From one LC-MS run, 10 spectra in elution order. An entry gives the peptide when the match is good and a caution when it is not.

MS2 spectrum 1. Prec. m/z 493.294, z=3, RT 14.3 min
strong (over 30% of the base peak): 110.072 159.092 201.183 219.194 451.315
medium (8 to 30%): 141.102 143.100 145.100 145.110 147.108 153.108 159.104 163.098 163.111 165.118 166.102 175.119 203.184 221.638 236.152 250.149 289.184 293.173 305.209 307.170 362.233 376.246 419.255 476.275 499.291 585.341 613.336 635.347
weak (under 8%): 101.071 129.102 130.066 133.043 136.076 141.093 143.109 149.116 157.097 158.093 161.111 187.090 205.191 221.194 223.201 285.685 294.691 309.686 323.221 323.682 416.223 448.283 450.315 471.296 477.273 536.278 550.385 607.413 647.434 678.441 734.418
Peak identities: 110.072 -> H immonium, 159.092 -> W immonium, 305.209 -> cleaved tag, 307.170 -> b4++, 362.233 -> b1, 419.255 -> b2, 448.283 -> a3, 451.315 -> y1, 476.275 -> b3, 550.385 -> y2, 585.341 -> a4, 607.413 -> y3, 613.336 -> b4, 678.441 -> y4
Rank 1: [iTRAQ8plex]-GGGHWAGVK[iTRAQ8plex] picked at isotope +1, 90%
Backbone bonds with an ion: 8 of 8

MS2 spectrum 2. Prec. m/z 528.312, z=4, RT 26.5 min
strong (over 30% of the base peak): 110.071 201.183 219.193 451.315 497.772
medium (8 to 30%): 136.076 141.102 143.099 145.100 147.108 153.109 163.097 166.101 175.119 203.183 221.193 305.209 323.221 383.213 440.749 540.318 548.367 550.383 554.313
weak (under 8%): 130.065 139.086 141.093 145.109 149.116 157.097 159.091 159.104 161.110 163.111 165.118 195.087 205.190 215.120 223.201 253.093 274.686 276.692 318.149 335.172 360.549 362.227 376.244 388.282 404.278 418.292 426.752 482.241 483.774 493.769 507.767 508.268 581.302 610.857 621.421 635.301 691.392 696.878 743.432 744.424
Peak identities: 110.071 -> H immonium, 136.076 -> Y immonium, 305.209 -> cleaved tag, 440.749 -> b4++, 451.315 -> y1, 497.772 -> b5++, 550.383 -> y2, 554.313 -> b6++, 610.857 -> b7++, 621.421 -> y3, 696.878 -> b9++, 743.432 -> b3
Rank 1: [iTRAQ8plex]-KFYHNIIDGPAVK[iTRAQ8plex], 55%; else K[iTRAQ8plex]FYHNIIDGPAVK[iTRAQ8plex], 40%
The site of the modification is ambiguous.

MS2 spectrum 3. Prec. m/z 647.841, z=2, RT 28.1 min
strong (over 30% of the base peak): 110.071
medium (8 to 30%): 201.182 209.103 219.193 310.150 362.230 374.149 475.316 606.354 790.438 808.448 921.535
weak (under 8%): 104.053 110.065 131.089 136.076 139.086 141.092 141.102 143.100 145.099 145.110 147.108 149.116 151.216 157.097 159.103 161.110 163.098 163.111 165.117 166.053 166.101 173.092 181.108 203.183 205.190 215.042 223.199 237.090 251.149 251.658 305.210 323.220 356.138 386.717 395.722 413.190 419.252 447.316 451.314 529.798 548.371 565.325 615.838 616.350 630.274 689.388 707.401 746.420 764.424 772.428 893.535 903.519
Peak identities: 104.053 -> M immonium, 110.071 -> H immonium, 166.053 -> y1, 173.092 -> y2-CH4SO, 181.108 -> internal HA-CO, 209.103 -> internal HA, 237.090 -> y2, 251.149 -> internal IH, 305.210 -> cleaved tag, 310.150 -> y3-CH4SO, 356.138 -> y3-H2O, 362.230 -> b1, 374.149 -> y3, 447.316 -> a2, 475.316 -> b2, 529.798 -> b7++, 565.325 -> b8++, 606.354 -> b3, 615.838 -> parent-CH4SO++, 689.388 -> b4-H2O, 707.401 -> b4, 790.438 -> b5-H2O, 808.448 -> b5, 893.535 -> a6, 903.519 -> b6-H2O, 921.535 -> b6
Rank 1: [iTRAQ8plex]-GLMTTIHAM[Oxidation], 99%
Backbone bonds with an ion: 8 of 8 | Cleavage: one end was not made by the enzyme

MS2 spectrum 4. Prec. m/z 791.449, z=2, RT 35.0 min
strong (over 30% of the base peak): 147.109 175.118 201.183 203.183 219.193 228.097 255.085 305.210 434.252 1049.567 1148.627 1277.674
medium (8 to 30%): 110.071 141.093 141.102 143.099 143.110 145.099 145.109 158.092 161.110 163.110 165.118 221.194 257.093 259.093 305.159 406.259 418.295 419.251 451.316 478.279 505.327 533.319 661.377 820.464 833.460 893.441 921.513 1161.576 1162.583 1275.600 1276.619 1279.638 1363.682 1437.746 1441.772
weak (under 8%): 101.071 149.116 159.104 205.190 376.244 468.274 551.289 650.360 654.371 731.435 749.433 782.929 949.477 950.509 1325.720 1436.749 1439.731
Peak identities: 101.071 -> Q immonium, 158.092 -> y1-NH3, 175.118 -> y1, 305.159 -> y2-NH3, 305.210 -> cleaved tag, 406.259 -> a1, 434.252 -> b1, 505.327 -> a2, 533.319 -> b2, 551.289 -> y4, 650.360 -> y5, 661.377 -> b3, 749.433 -> y6, 782.929 -> parent-NH3++, 820.464 -> y7, 833.460 -> b5, 921.513 -> y8, 1049.567 -> y9, 1148.627 -> y10
Rank 1: [iTRAQ8plex]-EVQTAVVTQFR, 99%
Backbone bonds with an ion: 8 of 10

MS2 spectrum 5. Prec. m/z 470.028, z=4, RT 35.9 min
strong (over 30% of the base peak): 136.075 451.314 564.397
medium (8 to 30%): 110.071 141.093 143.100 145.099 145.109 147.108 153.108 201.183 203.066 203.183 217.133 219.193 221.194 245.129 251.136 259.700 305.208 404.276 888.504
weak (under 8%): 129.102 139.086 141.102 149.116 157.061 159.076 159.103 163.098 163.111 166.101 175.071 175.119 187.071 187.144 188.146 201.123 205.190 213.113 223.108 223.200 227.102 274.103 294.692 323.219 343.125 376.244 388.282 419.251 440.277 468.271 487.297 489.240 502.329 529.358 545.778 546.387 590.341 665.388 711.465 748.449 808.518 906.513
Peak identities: 136.075 -> Y immonium, 274.103 -> internal SDA, 305.208 -> cleaved tag, 451.314 -> y1, 529.358 -> b2-NH3, 546.387 -> b2, 564.397 -> y2, 711.465 -> y3, 748.449 -> b4, 808.518 -> y4, 888.504 -> b6-H2O, 906.513 -> b6
Rank 1: K[iTRAQ8plex]LSDASYPFLK[iTRAQ8plex], 55%; else [iTRAQ8plex]-KLSDASYPFLK[iTRAQ8plex], 40%
The site of the modification is ambiguous.

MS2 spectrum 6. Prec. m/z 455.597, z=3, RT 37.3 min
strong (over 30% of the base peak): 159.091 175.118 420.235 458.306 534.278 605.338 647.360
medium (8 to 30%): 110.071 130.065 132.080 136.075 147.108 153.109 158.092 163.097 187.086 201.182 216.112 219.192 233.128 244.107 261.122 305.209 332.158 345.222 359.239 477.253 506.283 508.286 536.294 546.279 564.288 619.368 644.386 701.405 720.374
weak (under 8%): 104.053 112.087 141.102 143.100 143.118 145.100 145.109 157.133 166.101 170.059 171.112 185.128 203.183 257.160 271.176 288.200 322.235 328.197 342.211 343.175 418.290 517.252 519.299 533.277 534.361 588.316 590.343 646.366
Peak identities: 112.087 -> R-NH3 immonium, 158.092 -> y1-NH3, 159.091 -> W immonium, 175.118 -> y1, 271.176 -> y2-NH3, 288.200 -> y2, 305.209 -> cleaved tag, 342.211 -> y3-NH3, 343.175 -> internal VGW, 359.239 -> y3, 420.235 -> b1, 458.306 -> y4, 477.253 -> b2, 536.294 -> a3, 546.279 -> b3-H2O, 564.288 -> b3, 644.386 -> y5, 701.405 -> y6, 720.374 -> b5
Rank 1: [iTRAQ8plex]-DGSVGWVAIR picked at isotope +1, 90%
Backbone bonds with an ion: 9 of 9

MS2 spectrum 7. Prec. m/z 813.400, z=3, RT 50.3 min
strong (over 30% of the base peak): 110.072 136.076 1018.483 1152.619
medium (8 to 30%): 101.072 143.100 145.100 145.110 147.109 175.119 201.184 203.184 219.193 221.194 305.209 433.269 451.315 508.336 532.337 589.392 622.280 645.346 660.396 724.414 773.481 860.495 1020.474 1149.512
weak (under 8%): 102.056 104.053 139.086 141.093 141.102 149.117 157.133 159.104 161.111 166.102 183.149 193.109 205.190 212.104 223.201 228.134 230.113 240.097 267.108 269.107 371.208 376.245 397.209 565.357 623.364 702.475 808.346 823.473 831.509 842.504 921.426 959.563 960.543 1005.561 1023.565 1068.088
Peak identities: 101.072 -> Q immonium, 104.053 -> M immonium, 110.072 -> H immonium, 136.076 -> Y immonium, 175.119 -> y1, 228.134 -> internal VQ, 267.108 -> internal Q[Deamidated]H, 269.107 -> internal HM, 397.209 -> internal PLAD, 433.269 -> b1, 532.337 -> b2, 622.280 -> y5, 645.346 -> b8++, 660.396 -> b3, 773.481 -> b4, 808.346 -> y7, 842.504 -> b5-H2O, 921.426 -> y8, 1005.561 -> b6-H2O, 1018.483 -> y9, 1023.565 -> b6, 1149.512 -> y10, 1152.619 -> b7
Rank 1: [iTRAQ8plex]-QVQLSYQ[Deamidated]HMPLADMNAMR, 90%
Backbone bonds with an ion: 12 of 17

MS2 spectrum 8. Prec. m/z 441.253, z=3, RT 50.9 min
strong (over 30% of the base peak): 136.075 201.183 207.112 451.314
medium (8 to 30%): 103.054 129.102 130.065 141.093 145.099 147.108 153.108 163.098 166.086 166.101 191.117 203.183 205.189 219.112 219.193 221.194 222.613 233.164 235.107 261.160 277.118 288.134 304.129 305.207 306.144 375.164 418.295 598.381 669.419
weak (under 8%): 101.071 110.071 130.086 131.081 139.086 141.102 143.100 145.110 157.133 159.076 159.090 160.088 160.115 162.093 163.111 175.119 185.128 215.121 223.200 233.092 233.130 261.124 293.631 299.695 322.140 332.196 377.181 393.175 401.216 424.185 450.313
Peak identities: 136.075 -> Y immonium, 207.112 -> a2, 235.107 -> b2, 288.134 -> internal SAF-H2O, 299.695 -> y2++, 304.129 -> b3-H2O, 306.144 -> internal SAF, 322.140 -> b3, 332.196 -> internal AFL, 375.164 -> b4-H2O, 393.175 -> b4, 451.314 -> y1, 598.381 -> y2, 669.419 -> y3
Rank 1: AYSAFLAFK[iTRAQ8plex], 99%
Backbone bonds with an ion: 6 of 8

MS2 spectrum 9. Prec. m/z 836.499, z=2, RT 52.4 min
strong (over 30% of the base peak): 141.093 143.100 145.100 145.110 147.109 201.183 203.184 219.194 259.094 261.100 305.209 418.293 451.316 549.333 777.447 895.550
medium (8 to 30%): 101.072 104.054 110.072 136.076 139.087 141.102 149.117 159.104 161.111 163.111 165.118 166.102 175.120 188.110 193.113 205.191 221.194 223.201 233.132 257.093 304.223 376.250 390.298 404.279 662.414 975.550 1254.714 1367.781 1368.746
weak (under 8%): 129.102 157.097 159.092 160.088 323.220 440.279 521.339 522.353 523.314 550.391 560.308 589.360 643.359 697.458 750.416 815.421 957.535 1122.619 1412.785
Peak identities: 104.054 -> M immonium, 305.209 -> cleaved tag, 390.298 -> a1, 418.293 -> b1, 451.316 -> y1, 521.339 -> a2, 549.333 -> b2, 550.391 -> y2, 662.414 -> b3, 697.458 -> y3, 777.447 -> b4, 895.550 -> y5, 957.535 -> b6-H2O, 975.550 -> b6, 1122.619 -> b7, 1254.714 -> y8
Rank 1: [iTRAQ8plex]-IMLDPTFVK[iTRAQ8plex], 99%
Backbone bonds with an ion: 7 of 8 | Cleavage: one end was not made by the enzyme

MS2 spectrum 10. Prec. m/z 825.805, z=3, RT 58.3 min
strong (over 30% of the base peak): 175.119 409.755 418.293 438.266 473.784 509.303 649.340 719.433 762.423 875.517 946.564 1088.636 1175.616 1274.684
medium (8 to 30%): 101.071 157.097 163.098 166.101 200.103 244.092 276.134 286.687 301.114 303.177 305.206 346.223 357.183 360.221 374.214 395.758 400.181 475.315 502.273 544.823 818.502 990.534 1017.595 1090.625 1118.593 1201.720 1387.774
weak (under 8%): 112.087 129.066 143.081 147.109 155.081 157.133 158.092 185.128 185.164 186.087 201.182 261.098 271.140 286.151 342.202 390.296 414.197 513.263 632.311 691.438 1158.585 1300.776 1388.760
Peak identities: 101.071 -> Q immonium, 112.087 -> R-NH3 immonium, 158.092 -> y1-NH3, 175.119 -> y1, 632.311 -> b3-NH3, 649.340 -> b3, 762.423 -> b4, 875.517 -> b5, 946.564 -> b6
Rank 1: [iTRAQ8plex]-QDTLLASADSLGRIVLWRR picked at isotope +1, 60%; else none of these, 40%

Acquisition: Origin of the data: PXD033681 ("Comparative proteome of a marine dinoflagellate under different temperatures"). The sample was prepared from Prorocentrum donghaiense. Trizol protein extraction, reduction/alkylation, trypsin digestion, C18 desalting, iTRAQ 8-plex labelling, high-pH reversed-phase fractionation, nano-LC-MS/MS on a Q Exactive. Proteins were cut into peptides with trypsin. Instrument used: Q Exactive. Fragmentation used: HCD.